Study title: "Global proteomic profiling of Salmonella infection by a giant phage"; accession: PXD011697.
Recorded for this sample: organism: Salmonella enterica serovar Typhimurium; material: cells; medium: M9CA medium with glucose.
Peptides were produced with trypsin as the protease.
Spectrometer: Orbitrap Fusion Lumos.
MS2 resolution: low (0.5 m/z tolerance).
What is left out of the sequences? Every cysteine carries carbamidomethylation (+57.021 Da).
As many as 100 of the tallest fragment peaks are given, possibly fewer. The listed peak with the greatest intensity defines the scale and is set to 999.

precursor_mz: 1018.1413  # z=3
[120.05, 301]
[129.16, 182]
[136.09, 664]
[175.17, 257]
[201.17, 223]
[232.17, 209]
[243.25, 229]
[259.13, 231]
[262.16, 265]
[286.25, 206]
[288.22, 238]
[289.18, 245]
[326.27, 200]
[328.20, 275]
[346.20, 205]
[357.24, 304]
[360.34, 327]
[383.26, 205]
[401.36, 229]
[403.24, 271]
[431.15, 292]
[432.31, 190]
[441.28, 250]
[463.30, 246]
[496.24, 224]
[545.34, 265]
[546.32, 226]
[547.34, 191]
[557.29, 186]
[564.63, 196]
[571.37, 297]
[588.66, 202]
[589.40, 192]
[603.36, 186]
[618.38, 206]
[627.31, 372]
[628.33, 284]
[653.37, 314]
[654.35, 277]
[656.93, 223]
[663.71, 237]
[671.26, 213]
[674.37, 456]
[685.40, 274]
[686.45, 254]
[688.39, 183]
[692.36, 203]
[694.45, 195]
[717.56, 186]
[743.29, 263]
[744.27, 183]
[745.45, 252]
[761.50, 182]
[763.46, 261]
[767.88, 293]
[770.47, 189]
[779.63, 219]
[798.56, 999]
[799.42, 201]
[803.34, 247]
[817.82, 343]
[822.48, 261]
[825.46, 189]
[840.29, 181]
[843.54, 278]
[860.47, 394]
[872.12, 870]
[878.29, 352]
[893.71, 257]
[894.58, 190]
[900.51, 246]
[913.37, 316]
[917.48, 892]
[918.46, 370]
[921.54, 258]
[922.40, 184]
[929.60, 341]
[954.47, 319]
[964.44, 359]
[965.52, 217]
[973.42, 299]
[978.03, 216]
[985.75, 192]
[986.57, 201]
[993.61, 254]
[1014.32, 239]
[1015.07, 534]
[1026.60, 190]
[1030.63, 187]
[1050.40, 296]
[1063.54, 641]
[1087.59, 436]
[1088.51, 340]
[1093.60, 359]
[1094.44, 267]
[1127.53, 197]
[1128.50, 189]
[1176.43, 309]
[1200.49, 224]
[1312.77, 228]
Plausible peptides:
- LSSDPM(+15.99)NVIDWVNM(+15.99)FALAVNEENAAGGR | 0.99
Mods: oxidation on M6 and oxidation on M14
Molecular formula: C130H202N36O45S2
Precursor error: -1.5 ppm
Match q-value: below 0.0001
Observed mass: 3051.402 Da
Assignments:
F immonium	120.05
y1	175.17
b2	201.17
y2	232.17
b3	288.22
y3	289.18
y4	360.34
b4	403.24
y6	545.34
y7	674.37
b7	761.50
y8	803.34
b14²⁺	817.82
b8	860.47
y9	917.48
y9+i	918.46
y11	1087.59